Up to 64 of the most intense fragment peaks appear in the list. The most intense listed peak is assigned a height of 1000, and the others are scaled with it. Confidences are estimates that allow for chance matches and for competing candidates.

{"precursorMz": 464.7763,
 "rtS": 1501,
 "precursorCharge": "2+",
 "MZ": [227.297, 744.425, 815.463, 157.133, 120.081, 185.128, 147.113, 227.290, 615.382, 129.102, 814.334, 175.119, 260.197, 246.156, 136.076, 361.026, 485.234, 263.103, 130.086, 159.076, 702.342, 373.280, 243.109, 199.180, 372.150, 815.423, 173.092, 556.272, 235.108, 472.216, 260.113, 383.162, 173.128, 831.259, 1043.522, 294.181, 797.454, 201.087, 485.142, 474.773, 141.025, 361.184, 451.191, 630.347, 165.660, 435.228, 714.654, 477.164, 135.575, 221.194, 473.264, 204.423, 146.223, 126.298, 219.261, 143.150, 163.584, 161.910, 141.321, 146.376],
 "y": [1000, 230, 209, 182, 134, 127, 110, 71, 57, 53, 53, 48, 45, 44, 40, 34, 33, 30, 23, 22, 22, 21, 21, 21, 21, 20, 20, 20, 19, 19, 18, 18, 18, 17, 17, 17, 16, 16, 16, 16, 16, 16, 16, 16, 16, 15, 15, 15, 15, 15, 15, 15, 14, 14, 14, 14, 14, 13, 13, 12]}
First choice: LAENQLLK - firm
Modifications: none; Theoretical neutral mass: 927.5389 Da; Bond coverage: 6 of 7; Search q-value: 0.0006; Species: Homo sapiens; Stretches of unproven order: N4-Q5
Marked peaks:
y1-H2O: 129.102
y1-NH3: 130.086
y1: 147.113
a2: 157.133
b2: 185.128
y2: 260.197
int ENQ: 372.150
y3: 373.280
int ENQL: 485.234
b5: 556.272
y5: 615.382
y6: 744.425
y7-H2O: 797.454
y7: 815.463

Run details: Sampled organism(s): Homo sapiens. Protease for the digest: trypsin. Which instrument and fragmentation? Orbitrap Exploris 480 and HCD.